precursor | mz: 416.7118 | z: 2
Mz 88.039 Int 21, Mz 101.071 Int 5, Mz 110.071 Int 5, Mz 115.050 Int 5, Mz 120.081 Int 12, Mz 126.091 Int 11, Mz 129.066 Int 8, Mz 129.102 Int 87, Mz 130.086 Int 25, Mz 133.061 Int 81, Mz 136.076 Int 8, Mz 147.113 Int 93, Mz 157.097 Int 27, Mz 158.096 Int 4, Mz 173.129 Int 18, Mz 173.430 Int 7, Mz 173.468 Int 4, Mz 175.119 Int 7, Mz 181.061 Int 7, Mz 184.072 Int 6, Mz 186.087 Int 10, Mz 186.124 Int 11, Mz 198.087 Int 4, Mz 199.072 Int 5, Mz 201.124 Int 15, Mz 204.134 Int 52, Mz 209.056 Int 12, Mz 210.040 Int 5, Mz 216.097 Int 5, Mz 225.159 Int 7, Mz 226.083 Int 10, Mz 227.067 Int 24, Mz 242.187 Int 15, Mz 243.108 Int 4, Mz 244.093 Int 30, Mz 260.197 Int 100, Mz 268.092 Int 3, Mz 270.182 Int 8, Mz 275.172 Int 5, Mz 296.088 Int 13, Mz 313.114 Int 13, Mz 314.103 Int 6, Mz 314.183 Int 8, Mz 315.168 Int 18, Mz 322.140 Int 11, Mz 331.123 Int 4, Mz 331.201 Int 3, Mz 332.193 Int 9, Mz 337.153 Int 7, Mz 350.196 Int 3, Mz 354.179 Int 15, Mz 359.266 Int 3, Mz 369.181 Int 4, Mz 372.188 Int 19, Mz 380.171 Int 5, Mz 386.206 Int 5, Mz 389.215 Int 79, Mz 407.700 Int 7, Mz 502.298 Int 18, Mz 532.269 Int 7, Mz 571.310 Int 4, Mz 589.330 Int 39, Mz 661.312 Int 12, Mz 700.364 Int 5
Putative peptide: DQSIGQGK (confidence 0.99)
Modified residues: none; Calculated monoisotopic mass: 831.4086 Da; Mass error: +0.5 ppm; Bonds covered: 6 of 7; Organism: Fusobacterium nucleatum; Measured neutral mass: 831.409 Da
Peak annotations: 88.039 a1, 101.071 immonium Q, 129.102 y1-H2O, 130.086 y1-NH3, 147.113 y1, 173.129 int SI-CO, 186.087 int GQ, 186.124 y2-H2O, 201.124 int SI, 204.134 y2, 216.097 a2, 226.083 b2-H2O, 227.067 b2-NH3, 243.108 int GQG, 244.093 b2, 313.114 b3-H2O, 314.183 y3-H2O, 315.168 y3-NH3, 331.123 b3, 332.193 y3, 350.196 y7-H2O++, 372.188 y4-NH3, 386.206 int QSIG, 389.215 y4, 502.298 y5, 589.330 y6, 700.364 y7-NH3

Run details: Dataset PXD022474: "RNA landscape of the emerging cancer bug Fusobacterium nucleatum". The sample analysed here came from Fusobacterium nucleatum subsp. nucleatum ATCC 23726. Sample conditions: strain: ATCC 23726. Proteolytic enzyme: trypsin. Which instrument and fragmentation? Orbitrap Fusion and HCD.